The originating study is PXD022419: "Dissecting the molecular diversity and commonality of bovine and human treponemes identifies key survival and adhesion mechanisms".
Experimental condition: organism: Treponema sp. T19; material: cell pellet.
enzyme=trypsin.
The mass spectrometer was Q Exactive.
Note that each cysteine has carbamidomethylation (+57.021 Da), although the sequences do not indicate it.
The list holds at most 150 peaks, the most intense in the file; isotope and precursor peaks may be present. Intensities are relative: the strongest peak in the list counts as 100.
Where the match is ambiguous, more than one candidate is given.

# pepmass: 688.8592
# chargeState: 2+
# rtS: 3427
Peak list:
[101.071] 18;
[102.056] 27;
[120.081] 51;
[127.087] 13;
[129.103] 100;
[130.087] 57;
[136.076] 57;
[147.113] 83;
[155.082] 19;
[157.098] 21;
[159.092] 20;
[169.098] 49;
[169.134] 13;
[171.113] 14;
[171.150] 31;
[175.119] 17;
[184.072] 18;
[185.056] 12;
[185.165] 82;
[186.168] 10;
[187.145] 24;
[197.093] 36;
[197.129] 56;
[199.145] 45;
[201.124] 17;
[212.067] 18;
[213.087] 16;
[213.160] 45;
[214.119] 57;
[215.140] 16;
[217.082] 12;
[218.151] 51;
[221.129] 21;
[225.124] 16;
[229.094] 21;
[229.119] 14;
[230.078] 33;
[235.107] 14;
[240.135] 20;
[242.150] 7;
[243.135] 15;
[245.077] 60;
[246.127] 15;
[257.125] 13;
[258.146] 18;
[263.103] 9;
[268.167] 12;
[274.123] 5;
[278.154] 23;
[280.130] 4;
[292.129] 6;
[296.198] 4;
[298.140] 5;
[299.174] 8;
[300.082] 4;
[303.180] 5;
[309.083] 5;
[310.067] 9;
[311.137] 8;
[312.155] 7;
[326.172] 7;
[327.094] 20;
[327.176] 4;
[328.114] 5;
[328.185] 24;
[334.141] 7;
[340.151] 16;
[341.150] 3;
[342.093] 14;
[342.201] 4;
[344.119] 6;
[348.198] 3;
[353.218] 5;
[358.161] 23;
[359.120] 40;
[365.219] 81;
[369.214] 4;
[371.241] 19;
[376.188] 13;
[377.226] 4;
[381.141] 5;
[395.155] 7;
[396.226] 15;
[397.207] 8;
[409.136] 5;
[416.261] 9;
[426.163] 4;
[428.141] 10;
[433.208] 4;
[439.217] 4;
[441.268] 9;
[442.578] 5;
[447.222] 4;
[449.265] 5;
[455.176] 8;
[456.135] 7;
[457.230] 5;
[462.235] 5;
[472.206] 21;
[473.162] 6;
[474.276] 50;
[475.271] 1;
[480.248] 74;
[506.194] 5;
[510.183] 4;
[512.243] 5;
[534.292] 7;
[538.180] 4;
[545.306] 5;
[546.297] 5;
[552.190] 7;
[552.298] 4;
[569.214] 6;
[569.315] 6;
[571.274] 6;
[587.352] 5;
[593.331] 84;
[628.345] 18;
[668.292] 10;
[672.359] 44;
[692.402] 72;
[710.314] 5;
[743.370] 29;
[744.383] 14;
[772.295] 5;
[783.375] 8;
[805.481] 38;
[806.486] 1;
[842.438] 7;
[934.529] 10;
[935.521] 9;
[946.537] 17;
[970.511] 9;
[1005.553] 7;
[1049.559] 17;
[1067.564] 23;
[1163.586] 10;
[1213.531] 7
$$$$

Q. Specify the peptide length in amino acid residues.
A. 12 residues long.

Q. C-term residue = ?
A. K, that is, lysine.

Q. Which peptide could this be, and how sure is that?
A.
1. VNNDELVIDFAK, probability 99%

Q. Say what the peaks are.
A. 102.056 -> E immonium, 120.081 -> F immonium, 129.103 -> y1-H2O, 130.087 -> y1-NH3, 147.113 -> y1, 197.093 -> b2-NH3, 201.124 -> y2-NH3, 214.119 -> b2, 218.151 -> y2, 311.137 -> b3-NH3, 328.185 -> int VID, 334.141 -> int DFA, 340.151 -> int DEL-H2O, 342.201 -> int ELV, 344.119 -> int NND, 358.161 -> int DEL, 359.120 -> int NDE, 365.219 -> y3, 376.188 -> int IDF, 426.163 -> b4-NH3, 457.230 -> int DELV, 462.235 -> y4-H2O, 472.206 -> int NDEL, 473.162 -> int NNDE, 480.248 -> y4, 593.331 -> y5, 668.292 -> b6-NH3, 692.402 -> y6, 805.481 -> y7, 806.486 -> y7 iso1, 934.529 -> y8, 1049.559 -> y9